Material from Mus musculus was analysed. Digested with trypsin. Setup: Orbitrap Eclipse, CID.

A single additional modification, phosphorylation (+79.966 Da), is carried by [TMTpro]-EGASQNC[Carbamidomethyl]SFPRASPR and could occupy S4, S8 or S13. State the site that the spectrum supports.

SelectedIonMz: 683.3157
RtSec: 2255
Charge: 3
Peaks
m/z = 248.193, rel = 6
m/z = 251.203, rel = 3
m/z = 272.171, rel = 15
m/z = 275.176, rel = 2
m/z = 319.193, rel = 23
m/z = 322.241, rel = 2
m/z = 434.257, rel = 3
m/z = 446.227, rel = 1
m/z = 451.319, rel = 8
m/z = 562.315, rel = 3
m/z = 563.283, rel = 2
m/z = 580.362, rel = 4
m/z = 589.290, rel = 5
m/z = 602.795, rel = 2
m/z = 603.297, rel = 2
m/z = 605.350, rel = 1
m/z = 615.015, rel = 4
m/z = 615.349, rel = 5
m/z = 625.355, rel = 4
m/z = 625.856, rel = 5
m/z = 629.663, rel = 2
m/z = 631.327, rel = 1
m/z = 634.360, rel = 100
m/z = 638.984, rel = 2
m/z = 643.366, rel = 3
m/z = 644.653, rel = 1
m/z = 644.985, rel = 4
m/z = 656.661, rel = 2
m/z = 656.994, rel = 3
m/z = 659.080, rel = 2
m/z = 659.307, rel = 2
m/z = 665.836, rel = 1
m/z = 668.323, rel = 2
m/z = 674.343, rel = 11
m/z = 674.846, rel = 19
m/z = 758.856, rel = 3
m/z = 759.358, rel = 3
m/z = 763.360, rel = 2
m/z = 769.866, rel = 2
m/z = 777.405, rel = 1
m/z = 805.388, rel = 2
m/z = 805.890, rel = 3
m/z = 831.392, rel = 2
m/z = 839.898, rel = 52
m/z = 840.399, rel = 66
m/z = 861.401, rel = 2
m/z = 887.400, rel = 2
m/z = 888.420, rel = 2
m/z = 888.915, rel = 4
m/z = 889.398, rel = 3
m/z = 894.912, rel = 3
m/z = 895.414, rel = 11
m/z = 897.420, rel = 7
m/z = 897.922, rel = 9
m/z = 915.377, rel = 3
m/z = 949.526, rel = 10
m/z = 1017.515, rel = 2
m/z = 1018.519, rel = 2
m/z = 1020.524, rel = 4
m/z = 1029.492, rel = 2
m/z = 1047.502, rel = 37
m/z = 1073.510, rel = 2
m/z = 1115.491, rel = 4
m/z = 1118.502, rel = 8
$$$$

The peptide is [TMTpro]-EGASQNC[Carbamidomethyl]SFPRAS[Phospho]PR; the site is S13. Take y6 at 763.360, b11++ at 769.866 and b12++ at 805.388: this evidence fits S13 and not S8. When tested against y6 at 763.360, b11++ at 769.866 and b12++ at 805.388, the placement at S13 holds and the placement at S4 does not.

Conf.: almost certain
Fragment assignments: 272.171 (y2), 763.360 (y6), 434.257 (b1), 562.315 (b3), 777.405 (b5), 769.866 (b11++), 805.388 (b12++), 758.856 (y14-H3PO4++), 839.898 (b13-H3PO4++), 888.420 (b14-H3PO4++), 759.358 (y14-H3PO4++ M+1), 805.890 (b12++ M+1), 840.399 (b13-H3PO4++ M+1), 888.915 (b14-H3PO4++ M+1)